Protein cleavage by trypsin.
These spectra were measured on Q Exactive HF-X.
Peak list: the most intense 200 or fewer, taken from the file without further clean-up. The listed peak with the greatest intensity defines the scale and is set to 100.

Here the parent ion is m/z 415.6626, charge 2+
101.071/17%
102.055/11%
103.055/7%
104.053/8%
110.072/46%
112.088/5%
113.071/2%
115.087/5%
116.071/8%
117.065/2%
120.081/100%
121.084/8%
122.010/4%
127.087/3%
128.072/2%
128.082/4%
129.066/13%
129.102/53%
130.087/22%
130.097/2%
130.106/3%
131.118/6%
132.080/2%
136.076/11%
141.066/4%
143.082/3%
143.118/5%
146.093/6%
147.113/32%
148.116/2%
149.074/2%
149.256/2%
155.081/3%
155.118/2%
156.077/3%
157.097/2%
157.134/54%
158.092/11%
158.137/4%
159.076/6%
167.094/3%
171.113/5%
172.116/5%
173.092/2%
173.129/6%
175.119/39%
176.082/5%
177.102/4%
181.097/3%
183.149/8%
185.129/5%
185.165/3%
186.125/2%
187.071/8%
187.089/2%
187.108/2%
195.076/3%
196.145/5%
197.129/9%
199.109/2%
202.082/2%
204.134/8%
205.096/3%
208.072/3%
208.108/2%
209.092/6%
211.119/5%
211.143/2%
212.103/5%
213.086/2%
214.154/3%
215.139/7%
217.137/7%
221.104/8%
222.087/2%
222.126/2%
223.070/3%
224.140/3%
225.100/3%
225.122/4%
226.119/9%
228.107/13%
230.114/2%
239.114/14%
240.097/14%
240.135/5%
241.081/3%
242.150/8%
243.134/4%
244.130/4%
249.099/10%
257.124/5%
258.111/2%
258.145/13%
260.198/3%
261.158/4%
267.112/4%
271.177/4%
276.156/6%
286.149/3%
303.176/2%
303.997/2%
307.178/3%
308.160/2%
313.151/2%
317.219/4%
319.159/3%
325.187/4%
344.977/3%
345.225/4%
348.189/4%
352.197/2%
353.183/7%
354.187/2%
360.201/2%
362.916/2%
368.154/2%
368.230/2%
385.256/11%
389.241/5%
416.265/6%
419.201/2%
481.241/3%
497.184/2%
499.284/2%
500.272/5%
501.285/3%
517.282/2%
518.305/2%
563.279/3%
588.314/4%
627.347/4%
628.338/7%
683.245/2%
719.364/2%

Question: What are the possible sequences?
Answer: FGEC[Methylthio]SNK [0.95]

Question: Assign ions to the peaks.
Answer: y1 (147.113), y2 (261.158), y3 (348.189), y4 (497.184), y4++ (249.099), y6 (683.245), b2 (205.096), y1-H2O (129.102), y1-NH3 (130.087), y2-NH3 (244.130), b2-H2O (187.089), a2 (177.102), imm(E) (102.055), imm(F) (120.081), imm(F) isotope (121.084), y1-H2O isotope (130.106), y1 isotope (148.116)